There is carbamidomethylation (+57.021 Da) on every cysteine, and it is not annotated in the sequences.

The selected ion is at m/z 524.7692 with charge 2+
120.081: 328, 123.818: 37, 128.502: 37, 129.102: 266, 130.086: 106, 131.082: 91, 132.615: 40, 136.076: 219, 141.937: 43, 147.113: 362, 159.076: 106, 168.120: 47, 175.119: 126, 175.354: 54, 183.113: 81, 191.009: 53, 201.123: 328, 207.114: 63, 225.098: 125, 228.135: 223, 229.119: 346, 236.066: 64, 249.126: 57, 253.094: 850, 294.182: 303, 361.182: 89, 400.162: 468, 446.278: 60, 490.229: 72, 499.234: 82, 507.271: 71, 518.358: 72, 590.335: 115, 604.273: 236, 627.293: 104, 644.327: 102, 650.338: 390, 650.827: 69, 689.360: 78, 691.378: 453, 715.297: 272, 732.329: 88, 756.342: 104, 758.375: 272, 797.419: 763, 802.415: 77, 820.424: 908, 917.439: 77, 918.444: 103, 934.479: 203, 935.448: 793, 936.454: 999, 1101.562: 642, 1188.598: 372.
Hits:
#1 IDETGSWLK (prob. 0.99)
Error: +0.2 ppm; Explained intensity: 31%; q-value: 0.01; Precursor neutral mass: 1047.524 Da; Residues whose order the peaks leave open: G5-S6, W7-L8
Assignments:
120.081: 328 "unknown", 123.818: 37 "unknown", 128.502: 37 "unknown", 129.102: 266 "y1-H2O", 130.086: 106 "y1-NH3", 131.082: 91 "unknown", 132.615: 40 "unknown", 136.076: 219 "unknown", 141.937: 43 "unknown", 147.113: 362 "y1", 159.076: 106 "unknown", 168.120: 47 "unknown", 175.119: 126 "unknown", 175.354: 54 "unknown", 183.113: 81 "unknown", 191.009: 53 "unknown", 201.123: 328 "a2", 207.114: 63 "unknown", 225.098: 125 "unknown", 228.135: 223 "unknown", 229.119: 346 "b2", 236.066: 64 "unknown", 249.126: 57 "unknown", 253.094: 850 "unknown", 294.182: 303 "unknown", 361.182: 89 "unknown", 400.162: 468 "unknown", 446.278: 60 "y3", 490.229: 72 "unknown", 499.234: 82 "unknown", 507.271: 71 "unknown", 518.358: 72 "unknown", 590.335: 115 "y5", 604.273: 236 "unknown", 627.293: 104 "unknown", 644.327: 102 "unknown", 650.338: 390 "unknown", 650.827: 69 "unknown", 689.360: 78 "unknown", 691.378: 453 "y6", 715.297: 272 "unknown", 732.329: 88 "unknown", 756.342: 104 "unknown", 758.375: 272 "unknown", 797.419: 763 "unknown", 802.415: 77 "y7-H2O", 820.424: 908 "y7", 917.439: 77 "y8-H2O", 918.444: 103 "unknown", 934.479: 203 "unknown", 935.448: 793 "y8", 936.454: 999 "unknown", 1101.562: 642 "unknown", 1188.598: 372 "unknown".

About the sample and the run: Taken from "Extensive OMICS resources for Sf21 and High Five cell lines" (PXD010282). The study covers Spodoptera frugiperda and Trichoplusia ni. Recorded for this sample: strain: High Five; material: cells; extract: tryptic peptides, high pH reversed-phase prefractionated; method: MaxQuant Andromeda peak list, HCD FTMS. Peptides were produced with trypsin as the protease. Where isotope peaks gave a fragment's charge, it was converted to its singly charged m/z.